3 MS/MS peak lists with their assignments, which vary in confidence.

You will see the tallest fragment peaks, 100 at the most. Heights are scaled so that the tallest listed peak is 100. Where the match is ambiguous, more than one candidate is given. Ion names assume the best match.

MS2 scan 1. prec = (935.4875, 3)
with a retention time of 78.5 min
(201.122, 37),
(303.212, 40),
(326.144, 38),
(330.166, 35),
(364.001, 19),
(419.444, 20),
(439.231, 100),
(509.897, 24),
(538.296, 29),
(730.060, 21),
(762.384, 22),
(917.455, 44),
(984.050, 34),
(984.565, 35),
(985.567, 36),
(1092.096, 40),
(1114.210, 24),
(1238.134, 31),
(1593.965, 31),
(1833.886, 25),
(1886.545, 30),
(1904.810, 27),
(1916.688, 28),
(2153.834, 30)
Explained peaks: y2 303.212; y8 985.567; y18^2 984.050; y20^2 1092.096; y22^2 1238.134; b2 201.122; b3 330.166
ID: SLEYESQ[Deamidated]GQGSIVQNVVNNLIIDKR, more likely than not, 65%; alternatively SLEYESQGQGSIVQN[Deamidated]VVNNLIIDKR, less likely, 10%; alternatively SLEYESQGQGSIVQNVVNNLIIDKR at M+1, less likely, 5%

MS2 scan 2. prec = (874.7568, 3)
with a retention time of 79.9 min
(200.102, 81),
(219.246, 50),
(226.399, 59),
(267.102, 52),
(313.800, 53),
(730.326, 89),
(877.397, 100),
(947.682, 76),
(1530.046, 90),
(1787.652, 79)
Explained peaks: y5 730.326; y6 877.397; b2 200.102
ID: AQWTLQPAKYDN[Deamidated]DVLFFMYNR at M+1, less likely, 30%; alternatively AQWTLQPAKYDNDVLFFMYNR at M+2, less likely, 20%; alternatively AQWTLQ[Deamidated]PAKYDNDVLFFMYNR at M+1, less likely, 5%

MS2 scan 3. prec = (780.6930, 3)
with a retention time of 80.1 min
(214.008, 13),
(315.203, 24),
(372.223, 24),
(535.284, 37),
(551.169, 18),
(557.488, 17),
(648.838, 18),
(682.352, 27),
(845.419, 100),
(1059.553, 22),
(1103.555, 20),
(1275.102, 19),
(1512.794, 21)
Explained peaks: y3 315.203; y4 372.223; y5 535.284; y6 682.352; y7 845.419
ID: DAQQIMLDYSDNVYFYGPAK at M+2, more likely than not, 75%; alternatively DAQQIMLDYSDN[Deamidated]VYFYGPAK at M+1, less likely, 10%
Species: Bombyx mori

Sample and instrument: The specimen is from Bombyx mori. Proteomic analysis of three desiccated silkworm cocoons from a Bronze Age archaeological site in southern Central Asia, to identify their species. Ancient cocoon peptides were compared with modern reference cocoons of domesticated Bombyx mori and wild Bombyx mandarina, using silk protein databases. Conditions of this sample: material: ancient cocoon; setting: archaeological, Bronze Age (about 2000 BCE). Proteins were proteolysed with trypsin. MS instrument: Q Exactive | fragmentation: HCD.